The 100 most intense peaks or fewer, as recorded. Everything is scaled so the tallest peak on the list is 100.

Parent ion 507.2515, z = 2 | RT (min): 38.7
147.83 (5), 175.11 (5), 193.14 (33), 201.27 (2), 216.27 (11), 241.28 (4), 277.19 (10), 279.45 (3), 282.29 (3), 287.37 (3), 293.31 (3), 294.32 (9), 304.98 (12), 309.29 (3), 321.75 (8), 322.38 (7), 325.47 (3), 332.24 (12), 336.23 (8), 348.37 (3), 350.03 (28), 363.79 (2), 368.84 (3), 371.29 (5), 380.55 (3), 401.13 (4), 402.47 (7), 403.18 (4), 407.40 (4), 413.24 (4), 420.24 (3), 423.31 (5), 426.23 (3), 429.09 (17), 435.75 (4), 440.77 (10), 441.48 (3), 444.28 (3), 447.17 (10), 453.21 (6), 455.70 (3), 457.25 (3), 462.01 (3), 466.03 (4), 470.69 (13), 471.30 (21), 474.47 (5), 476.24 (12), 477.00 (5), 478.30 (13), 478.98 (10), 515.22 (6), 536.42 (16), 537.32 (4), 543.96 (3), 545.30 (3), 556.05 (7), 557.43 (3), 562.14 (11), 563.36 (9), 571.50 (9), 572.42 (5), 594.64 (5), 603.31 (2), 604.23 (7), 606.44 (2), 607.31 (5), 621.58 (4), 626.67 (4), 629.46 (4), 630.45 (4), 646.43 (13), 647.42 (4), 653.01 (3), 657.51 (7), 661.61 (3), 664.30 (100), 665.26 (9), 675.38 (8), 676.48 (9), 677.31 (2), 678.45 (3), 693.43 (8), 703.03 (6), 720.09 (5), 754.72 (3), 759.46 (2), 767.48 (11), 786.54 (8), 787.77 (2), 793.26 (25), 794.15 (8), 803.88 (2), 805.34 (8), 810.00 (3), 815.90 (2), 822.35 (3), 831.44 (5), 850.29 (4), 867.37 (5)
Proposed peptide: [Carbamidomethyl]-YEQELFK (85%); else other (15%)
Monoisotopic mass: 1012.4866 Da
Precursor mass error: +1.9 ppm
Matched intensity: 39%
Backbone bonds with an ion: 6 of 6
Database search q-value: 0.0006
From protein: Ryanodine receptor 2 (Ryr2, E9Q401)
Residues: 2656-2662
Peak assignments: a1 at 193.14; y2-NH3 at 277.19; y2 at 294.32; b2-H2O at 332.24; b2 at 350.03; y3 at 407.40; b3 at 478.30; y4 at 536.42; y4 13C at 537.32; b4 at 607.31; y5-H2O at 646.43; y5 at 664.30; y5 13C at 665.26; y6 at 793.26; y6 13C at 794.15; b6 at 867.37

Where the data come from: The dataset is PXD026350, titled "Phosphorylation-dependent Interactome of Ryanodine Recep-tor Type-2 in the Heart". Sample: Mus musculus. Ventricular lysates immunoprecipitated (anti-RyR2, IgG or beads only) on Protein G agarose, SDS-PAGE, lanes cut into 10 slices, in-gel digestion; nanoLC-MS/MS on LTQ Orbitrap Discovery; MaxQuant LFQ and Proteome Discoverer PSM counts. Conditions of this sample: material: heart ventricle lysate. The peptides come from proteins digested with trypsin. Instrument: LTQ Orbitrap Discovery (fragmentation by CID). Low-resolution MS/MS; allow 0.5 m/z on fragment masses.